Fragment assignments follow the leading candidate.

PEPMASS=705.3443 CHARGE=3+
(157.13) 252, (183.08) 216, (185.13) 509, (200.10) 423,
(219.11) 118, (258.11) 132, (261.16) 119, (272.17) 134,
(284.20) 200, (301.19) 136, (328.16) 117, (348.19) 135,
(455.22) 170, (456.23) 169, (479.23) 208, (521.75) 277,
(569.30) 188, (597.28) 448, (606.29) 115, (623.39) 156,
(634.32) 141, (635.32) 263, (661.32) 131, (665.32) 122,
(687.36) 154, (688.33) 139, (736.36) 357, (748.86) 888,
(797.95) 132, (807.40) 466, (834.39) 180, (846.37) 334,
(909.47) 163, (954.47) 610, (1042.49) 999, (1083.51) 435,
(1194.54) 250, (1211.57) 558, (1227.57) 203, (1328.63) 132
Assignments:
- y4, 456.23
- y8, 846.37
- y10, 1042.49
- y10++, 521.75
- y12, 1227.57
- y15++, 748.86
- y17++, 834.39
- b2, 185.13
- b3, 284.20
- a2, 157.13
- internal-PATGQ, 455.22
Matches:
#1 LAVYGNPATGQPVTSSN[Deamidated]HSGR (good)
Elemental formula: C89H140N28O32 | Theoretical neutral mass: 2113.0188 Da | Precursor error: -3.7 ppm | Cleavages seen: 8 of 20 | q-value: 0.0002 | Order not fixed by the main ion series: L1-A2, G5-N6, P7-T9, G10-Q11, P12-V13, T14-N17, H18-R21

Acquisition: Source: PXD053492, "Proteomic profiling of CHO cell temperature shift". Source organism: Cricetulus griseus. Recorded for this sample: strain: CHO-K1 (monoclonal antibody producing); material: cells; medium: SFM-II; treatment: 37 °C (no shift). The digesting enzyme was trypsin. The spectra come from Orbitrap Eclipse, and fragmentation was by HCD.